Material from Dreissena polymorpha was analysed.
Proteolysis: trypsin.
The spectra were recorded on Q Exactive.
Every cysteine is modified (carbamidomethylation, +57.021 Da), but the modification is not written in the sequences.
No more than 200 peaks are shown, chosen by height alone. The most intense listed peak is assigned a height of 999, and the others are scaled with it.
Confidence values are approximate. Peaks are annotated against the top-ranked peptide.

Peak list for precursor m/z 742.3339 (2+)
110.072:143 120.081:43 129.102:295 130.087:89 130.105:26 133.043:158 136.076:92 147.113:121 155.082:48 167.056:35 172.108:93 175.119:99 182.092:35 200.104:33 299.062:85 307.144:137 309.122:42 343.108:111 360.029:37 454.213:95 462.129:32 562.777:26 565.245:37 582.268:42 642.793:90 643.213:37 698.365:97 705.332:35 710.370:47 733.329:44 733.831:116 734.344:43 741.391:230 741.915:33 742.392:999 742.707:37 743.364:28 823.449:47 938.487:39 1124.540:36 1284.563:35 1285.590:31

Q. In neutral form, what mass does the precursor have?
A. From (m/z − 1.00728) × 2 we get 1482.653 Da.

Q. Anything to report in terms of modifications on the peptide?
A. No modifications to list.

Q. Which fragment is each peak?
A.
147.113 y1 +K
307.144 y2 +C
454.213 y3 +F
582.268 y4 +Q
710.370 y5 +K
823.449 y6 +L
938.487 y7 +D
1124.540 y9 +GE
562.777 y9²⁺
1284.563 y10 +C
642.793 y10²⁺
200.104 b2 +QA
129.102 y1-H2O
130.087 y1-NH3
565.245 y4-NH3
182.092 b2-H2O
343.108 b3-NH3
643.213 b6-H2O
172.108 a2
733.329 precursor-H2O²⁺
733.831 precursor-NH3²⁺
462.129 internal CGED
120.081 immonium F
133.043 immonium C(cam)
130.105 y1-H2O isotope

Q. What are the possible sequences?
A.
1. QACGEDLKQFCK | very high

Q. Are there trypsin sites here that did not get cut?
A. Total missed: 1 (after K8).

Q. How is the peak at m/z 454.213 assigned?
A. At m/z 454.213 the ion is y3, which denotes the last 3 residues (FCK), charge 1+.

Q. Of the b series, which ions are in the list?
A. b2.

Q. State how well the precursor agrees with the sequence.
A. -4.2 ppm, based on a calculated m/z of 742.3370.